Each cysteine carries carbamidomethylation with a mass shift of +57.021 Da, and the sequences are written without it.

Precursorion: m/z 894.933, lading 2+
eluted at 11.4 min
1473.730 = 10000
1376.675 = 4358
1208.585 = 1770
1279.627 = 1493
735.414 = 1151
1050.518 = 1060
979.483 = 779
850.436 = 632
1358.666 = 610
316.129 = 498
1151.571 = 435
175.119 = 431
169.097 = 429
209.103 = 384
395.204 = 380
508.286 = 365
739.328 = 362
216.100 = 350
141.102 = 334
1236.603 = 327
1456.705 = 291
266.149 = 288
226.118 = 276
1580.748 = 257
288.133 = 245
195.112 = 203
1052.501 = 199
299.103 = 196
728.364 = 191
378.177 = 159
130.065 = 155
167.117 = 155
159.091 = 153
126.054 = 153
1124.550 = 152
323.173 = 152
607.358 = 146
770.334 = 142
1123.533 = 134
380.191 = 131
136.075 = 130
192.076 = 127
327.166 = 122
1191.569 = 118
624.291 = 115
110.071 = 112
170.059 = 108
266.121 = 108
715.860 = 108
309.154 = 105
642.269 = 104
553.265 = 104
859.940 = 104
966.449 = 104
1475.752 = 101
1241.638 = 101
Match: WEPPAGTAEDQVLGYR (prob. 99%)
PTMs: none
Formula: C80H117N21O26
Theoretical neutral mass: 1787.8479 Da
Intensity explained: 86%
Bonds covered: 13 of 15
Measured neutral mass: 1787.851 Da
Assigned peaks:
175.119	y1
395.204	y3
508.286	y4
607.358	y5
735.414	y6
850.436	y7
979.483	y8
1050.518	y9
1151.571	y10
1208.585	y11
1279.627	y12
1376.675	y13
1473.730	y14
316.129	b2
378.177	y3-NH3
1191.569	y11-NH3
1358.666	y13-H2O
1456.705	y14-NH3
728.364	y14-H2O++
288.133	a2
141.102	int. PA-CO
167.117	int. PP-CO
169.097	int. PA
195.112	int. PP
226.118	int. PAG
266.149	int. PPA
323.173	int. PPAG
327.166	int. PAGT
136.075	Y immonium
159.091	W immonium

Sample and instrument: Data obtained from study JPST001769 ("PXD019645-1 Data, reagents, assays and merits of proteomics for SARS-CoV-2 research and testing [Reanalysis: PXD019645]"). Digestion protease: trypsin. Spectra from Orbitrap Fusion Lumos.